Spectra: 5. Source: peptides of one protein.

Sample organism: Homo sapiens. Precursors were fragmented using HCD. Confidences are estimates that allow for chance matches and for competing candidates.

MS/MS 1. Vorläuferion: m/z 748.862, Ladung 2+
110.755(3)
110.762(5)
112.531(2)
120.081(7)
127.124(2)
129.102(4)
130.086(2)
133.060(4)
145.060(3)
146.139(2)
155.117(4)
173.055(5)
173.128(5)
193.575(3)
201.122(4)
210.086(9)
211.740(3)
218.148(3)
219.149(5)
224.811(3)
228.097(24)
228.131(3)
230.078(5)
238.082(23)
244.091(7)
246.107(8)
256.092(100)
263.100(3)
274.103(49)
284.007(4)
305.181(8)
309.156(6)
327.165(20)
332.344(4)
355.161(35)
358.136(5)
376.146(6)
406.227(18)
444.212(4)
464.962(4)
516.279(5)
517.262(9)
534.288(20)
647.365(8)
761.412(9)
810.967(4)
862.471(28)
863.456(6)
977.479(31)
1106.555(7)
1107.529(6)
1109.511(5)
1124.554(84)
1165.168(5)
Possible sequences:
- DGTVFDTNIQTSAK (high, 99%)
Peaks accounted for:
immonium F	120.081
y1-H2O+	129.102
y1-NH3+	130.086
a2+	145.060
b2+	173.055
y2-NH3+	201.122
y2+	218.148
a3+	246.107
b3-H2O+	256.092
internal FD	263.100
b3+	274.103
y3+	305.181
b4-H2O+	355.161
y4+	406.227
y5-H2O+	516.279
y5-NH3+	517.262
y5+	534.288
y6+	647.365
y7+	761.412
y8+	862.471
y9+	977.479
y10-H2O+	1106.555
y10-NH3+	1107.529
y10+	1124.554

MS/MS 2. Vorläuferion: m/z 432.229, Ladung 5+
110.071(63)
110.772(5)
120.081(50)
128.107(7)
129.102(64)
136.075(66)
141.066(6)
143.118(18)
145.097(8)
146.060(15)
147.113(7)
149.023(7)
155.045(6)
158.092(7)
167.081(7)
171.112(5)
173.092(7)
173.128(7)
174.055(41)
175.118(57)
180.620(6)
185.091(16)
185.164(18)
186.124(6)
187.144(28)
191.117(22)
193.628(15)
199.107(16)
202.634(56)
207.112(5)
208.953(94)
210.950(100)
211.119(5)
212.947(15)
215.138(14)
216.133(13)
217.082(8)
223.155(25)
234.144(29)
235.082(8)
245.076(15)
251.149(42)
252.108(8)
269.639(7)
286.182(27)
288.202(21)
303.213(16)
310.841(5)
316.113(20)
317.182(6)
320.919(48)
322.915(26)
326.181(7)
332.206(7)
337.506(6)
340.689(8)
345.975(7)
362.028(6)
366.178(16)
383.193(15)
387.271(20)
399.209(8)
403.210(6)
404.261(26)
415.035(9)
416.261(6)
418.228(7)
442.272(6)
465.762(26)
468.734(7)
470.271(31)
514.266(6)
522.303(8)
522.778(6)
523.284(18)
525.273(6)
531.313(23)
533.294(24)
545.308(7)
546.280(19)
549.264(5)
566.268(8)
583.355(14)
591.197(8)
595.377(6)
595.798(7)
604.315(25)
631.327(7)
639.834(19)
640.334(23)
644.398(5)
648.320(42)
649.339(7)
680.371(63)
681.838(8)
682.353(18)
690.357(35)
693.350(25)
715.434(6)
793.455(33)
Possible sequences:
- ANKDHLVTAYNHLFETKR (high, 99%)
Peaks accounted for:
immonium H	110.071
immonium F	120.081
immonium Y	136.075
a2+	158.092
y1+	175.118
y3-H2O++	193.628
y3++	202.634
a3+	286.182
y2+	303.213
y7+++	310.841
y5++	340.689
internal DHL	366.178
y9+++	403.210
y3+	404.261
y7++	465.762
y8-NH3++	514.266
y8++	522.778
b5+	566.268
y9-NH3++	595.798
y9++	604.315
y10++	639.834
y10++ iso1	640.334
y5+	680.371
y11-NH3++	681.838
y11++	690.357
y6+	793.455

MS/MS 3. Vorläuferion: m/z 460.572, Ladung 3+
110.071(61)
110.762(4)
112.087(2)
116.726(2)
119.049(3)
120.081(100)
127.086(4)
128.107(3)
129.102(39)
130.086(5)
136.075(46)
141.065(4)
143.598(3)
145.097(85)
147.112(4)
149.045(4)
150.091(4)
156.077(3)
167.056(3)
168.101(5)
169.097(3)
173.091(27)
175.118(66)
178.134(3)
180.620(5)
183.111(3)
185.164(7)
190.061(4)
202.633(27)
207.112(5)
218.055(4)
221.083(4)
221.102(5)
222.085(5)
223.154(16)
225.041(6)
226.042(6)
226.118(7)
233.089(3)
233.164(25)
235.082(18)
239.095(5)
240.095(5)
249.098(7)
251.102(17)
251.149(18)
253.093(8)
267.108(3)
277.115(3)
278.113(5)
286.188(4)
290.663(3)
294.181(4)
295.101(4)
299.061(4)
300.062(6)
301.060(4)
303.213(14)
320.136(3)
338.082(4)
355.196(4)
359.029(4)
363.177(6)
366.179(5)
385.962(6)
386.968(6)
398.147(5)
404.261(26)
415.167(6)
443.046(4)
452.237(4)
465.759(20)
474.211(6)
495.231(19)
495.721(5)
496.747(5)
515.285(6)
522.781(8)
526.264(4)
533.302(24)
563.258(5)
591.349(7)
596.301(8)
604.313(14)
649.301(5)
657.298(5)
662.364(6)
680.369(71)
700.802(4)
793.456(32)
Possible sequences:
- TAYNHLFETKR (high, 99%)
Peaks accounted for:
immonium H	110.071
immonium R-NH3	112.087
immonium F	120.081
immonium Y	136.075
y2-NH3++	143.598
a2+	145.097
b2+	173.091
y1+	175.118
y3++	202.633
internal HL-CO	223.154
internal HL	251.149
internal FE	277.115
internal YN	278.113
y2-NH3+	286.188
y2+	303.213
y3+	404.261
y7++	465.759
y8++	522.781
y4+	533.302
y9++	604.313
y5-H2O+	662.364
y5+	680.369
y6+	793.456

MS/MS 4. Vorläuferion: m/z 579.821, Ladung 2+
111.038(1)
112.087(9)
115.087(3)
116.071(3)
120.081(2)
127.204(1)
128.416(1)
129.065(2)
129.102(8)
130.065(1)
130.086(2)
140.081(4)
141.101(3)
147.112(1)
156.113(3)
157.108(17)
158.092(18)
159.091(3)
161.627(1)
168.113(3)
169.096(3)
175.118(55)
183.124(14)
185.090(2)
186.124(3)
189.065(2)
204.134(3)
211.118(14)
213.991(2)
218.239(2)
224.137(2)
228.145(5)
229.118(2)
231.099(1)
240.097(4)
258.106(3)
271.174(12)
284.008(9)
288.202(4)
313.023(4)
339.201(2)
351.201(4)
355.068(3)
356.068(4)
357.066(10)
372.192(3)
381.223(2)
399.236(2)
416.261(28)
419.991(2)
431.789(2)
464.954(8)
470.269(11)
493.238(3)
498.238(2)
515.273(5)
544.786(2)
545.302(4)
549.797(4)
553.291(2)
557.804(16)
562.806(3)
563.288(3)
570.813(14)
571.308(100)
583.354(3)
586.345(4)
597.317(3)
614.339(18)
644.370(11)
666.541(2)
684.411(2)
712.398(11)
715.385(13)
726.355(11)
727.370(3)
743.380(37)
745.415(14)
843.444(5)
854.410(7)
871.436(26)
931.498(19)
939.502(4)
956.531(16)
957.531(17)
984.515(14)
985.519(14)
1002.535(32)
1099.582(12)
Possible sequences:
- RAWTVEQLR (high, 99%)
Peaks accounted for:
immonium R-NH3	112.087
y1-H2O+	157.108
y1-NH3+	158.092
immonium W	159.091
y1+	175.118
b2-NH3+	211.118
b2+	228.145
internal VE	229.118
internal EQ-H2O	240.097
internal EQ	258.106
y2-NH3+	271.174
y2+	288.202
b6++	372.192
y3-NH3+	399.236
y3+	416.261
b4-NH3+	498.238
b4+	515.273
y4+	545.302
precursor-H2O++	570.813
precursor-NH3++	571.308
a5+	586.345
b5-NH3+	597.317
b5+	614.339
y5+	644.370
a6+	715.385
b6-NH3+	726.355
b6+	743.380
y6+	745.415
a7+	843.444
b7-NH3+	854.410
b7+	871.436
y7+	931.498
a8+	956.531
a8+ iso1	957.531
b8+	984.515
y8-NH3+	985.519
y8+	1002.535

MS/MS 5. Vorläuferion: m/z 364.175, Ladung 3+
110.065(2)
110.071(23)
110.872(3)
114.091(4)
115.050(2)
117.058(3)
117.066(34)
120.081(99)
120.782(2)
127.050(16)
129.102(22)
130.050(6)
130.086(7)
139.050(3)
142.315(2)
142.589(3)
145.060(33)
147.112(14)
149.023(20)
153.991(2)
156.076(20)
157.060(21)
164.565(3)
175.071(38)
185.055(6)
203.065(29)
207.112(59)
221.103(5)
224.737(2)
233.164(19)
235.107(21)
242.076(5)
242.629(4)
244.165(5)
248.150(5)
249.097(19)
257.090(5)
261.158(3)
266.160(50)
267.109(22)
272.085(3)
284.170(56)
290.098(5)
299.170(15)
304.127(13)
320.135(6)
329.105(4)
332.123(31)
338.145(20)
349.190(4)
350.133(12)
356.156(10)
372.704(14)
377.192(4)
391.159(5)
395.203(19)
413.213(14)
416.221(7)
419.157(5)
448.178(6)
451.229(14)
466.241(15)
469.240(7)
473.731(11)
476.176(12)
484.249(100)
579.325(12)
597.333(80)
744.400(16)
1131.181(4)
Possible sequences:
- GSDSFLAEHK (high, 99%)
Peaks accounted for:
immonium H	110.071
a2+	117.066
immonium F	120.081
b2-H2O+	127.050
y1-H2O+	129.102
y1-NH3+	130.086
y2++	142.589
b2+	145.060
y1+	147.112
internal SD-CO	175.071
internal SD-H2O	185.055
internal SD	203.065
y3++	207.112
internal FL-CO	233.164
internal SF	235.107
b3-H2O+	242.076
y4++	242.629
internal EH-H2O	249.097
internal FL	261.158
y2-H2O+	266.160
internal EH	267.109
internal SDS-H2O	272.085
y2+	284.170
internal SDS	290.098
y5++	299.170
internal AEH-H2O	320.135
b4-H2O+	329.105
internal DSF-H2O	332.123
internal AEH	338.145
internal DSF	350.133
y6++	372.704
y3-H2O+	395.203
y3+	413.213
y7++	416.221
internal LAEH	451.229
y4-H2O+	466.241
y8++	473.731
b5-H2O+	476.176
y4+	484.249
y5-H2O+	579.325
y5+	597.333
y6+	744.400

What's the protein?
Peptidyl-prolyl cis-trans isomerase FKBP3 (FKBP3, Q00688).

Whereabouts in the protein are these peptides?
RAWTVEQLR (8-16), GSDSFLAEHK (33-42), ANKDHLVTAYNHLFETKR (54-71), TAYNHLFETKR (61-71), DGTVFDTNIQTSAK (141-154).

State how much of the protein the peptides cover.
Residue count: 51 covered of 224 total (23%).